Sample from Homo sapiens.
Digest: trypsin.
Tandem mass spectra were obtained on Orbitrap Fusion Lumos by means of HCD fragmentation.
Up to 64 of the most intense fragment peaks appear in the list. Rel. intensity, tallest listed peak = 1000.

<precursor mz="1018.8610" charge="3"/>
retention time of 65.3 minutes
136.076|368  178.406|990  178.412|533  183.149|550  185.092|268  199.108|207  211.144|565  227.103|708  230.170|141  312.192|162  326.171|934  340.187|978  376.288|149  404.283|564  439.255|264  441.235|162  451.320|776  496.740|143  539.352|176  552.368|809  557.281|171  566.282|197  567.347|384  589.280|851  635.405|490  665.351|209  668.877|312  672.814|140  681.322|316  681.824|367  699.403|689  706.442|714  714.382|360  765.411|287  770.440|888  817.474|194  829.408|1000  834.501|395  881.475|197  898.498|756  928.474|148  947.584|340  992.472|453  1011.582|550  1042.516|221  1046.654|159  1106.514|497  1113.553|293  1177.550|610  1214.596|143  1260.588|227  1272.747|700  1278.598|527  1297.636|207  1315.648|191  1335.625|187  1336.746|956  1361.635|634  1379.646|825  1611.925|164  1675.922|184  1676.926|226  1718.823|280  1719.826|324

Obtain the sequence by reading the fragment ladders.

Precursor record: m/z 1018.8610 | charge 3+ | neutral mass 3053.561 Da.

Start at 19.018 (water plus a proton) and follow the y series from the C-terminus:
y1 451.320: +432.302 = K(+304.21)
y2 552.368: +101.048 = T
y3 699.403: +147.035 = M(+15.99)
y4 770.440: +71.037 = A
y5 898.498: +128.058 = Q
y6 1011.582: +113.084 = L/I
y 1336.746: +325.164 = residues left unassigned
y 1675.922: +339.176 = residues left unassigned
Subtracting the last y ion from MH+: 1378.65 = residues left unassigned

b ladder, starting at 1.007 for a proton, read from the N-terminus:
b1 404.283: +403.276 = V with the terminal +304.21
b2 567.347: +163.064 = Y
b3 714.382: +147.035 = M(+15.99)
b4 829.408: +115.026 = D
b5 992.472: +163.064 = Y
b6 1106.514: +114.042 = N
b7 1177.550: +71.036 = A
b8 1278.598: +101.048 = T
b9 1379.646: +101.048 = T
b 1718.823: +339.177 = residues left unassigned

These steps get as far as (+304.21)-VYM(+15.99)DYNATT(339.177 Da)(325.164 Da)LQAM(+15.99)TK(+304.21), leaving the gaps open. Each L may be isoleucine.

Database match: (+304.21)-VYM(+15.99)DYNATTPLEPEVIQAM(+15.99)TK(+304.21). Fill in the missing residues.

Gap 339.177 -> PLE (339.179)
Gap 325.164 -> PEV (325.164)
Calculated mass 3053.559 Da; observed 3053.561 Da.

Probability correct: 99%
Interpreted peaks: 136.08 is immonium Y | 183.15 is int PL-CO | 199.11 is int TP | 211.14 is int PL | 227.10 is int EP | 312.19 is int TPL | 326.17 is int PEV | 340.19 is int PLE | 376.29 is a1+ | 404.28 is b1+ | 439.26 is int PEVI | 441.24 is y5-NH3++ | 451.32 is y1+ | 539.35 is a2+ | 552.37 is y2+ | 566.28 is int PLEPE | 567.35 is b2+ | 635.41 is y3-CH4SO+ | 665.35 is int PLEPEV | 668.88 is y9++ | 699.40 is y3+ | 706.44 is y4-CH4SO+ | 714.38 is b3+ | 765.41 is b4-CH4SO+ | 770.44 is y4+ | 829.41 is b4+ | 834.50 is y5-CH4SO+ | 881.48 is y5-NH3+ | 898.50 is y5+ | 928.47 is b5-CH4SO+ | 947.58 is y6-CH4SO+ | 992.47 is b5+ | 1011.58 is y6+ | 1042.52 is b6-CH4SO+ | 1046.65 is y7-CH4SO+ | 1106.51 is b6+ | 1113.55 is b7-CH4SO+ | 1177.55 is b7+ | 1214.60 is b8-CH4SO+ | 1260.59 is b8-H2O+ | 1272.75 is y9-CH4SO+ | 1278.60 is b8+ | 1315.65 is b9-CH4SO+ | 1336.75 is y9+ | 1361.64 is b9-H2O+ | 1379.65 is b9+ | 1611.93 is y12-CH4SO+ | 1675.92 is y12+ | 1676.93 is y12+ isotope | 1718.82 is b12+ | 1719.83 is b12+ isotope